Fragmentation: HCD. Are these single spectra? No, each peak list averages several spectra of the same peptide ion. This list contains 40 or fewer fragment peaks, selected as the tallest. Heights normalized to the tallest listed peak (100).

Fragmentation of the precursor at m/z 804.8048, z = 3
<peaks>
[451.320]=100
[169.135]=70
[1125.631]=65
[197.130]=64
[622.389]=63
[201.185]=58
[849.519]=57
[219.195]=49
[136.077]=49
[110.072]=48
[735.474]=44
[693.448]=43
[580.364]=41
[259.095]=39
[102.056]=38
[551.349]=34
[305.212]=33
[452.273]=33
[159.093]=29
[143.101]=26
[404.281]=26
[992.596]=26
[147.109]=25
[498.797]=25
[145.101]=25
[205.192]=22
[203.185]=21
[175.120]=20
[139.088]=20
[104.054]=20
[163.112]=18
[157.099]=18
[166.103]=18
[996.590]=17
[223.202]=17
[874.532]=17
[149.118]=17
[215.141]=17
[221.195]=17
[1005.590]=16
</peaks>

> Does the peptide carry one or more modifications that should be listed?
Modified: yes (an iTRAQ 8-plex tag on the N-terminus and an iTRAQ 8-plex tag on K16).

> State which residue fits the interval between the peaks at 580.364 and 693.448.
Observed 113.084, residue mass 113.084, matched to leucine or isoleucine (L/I).

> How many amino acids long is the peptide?
Residues: 16.

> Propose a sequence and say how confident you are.
[iTRAQ8plex]-FVAINFEPVVGEILEK[iTRAQ8plex], 99%

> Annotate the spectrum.
451.32 y1; 580.36 y2; 693.45 y3; 992.60 y6; 551.35 b2; 622.39 b3; 735.47 b4; 849.52 b5; 996.59 b6; 1125.63 b7; 102.06 Imm-E; 305.21 intact tag

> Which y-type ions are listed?
y1, y2, y3 and y6.

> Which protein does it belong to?
tRNA sulfurtransferase (thiI, P77718), residues 239 to 254.

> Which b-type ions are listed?
b2, b3, b4, b5, b6 and b7.

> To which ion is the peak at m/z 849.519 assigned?
m/z 849.519 corresponds to b5, i.e. the first 5 residues (FVAIN), charge 1+.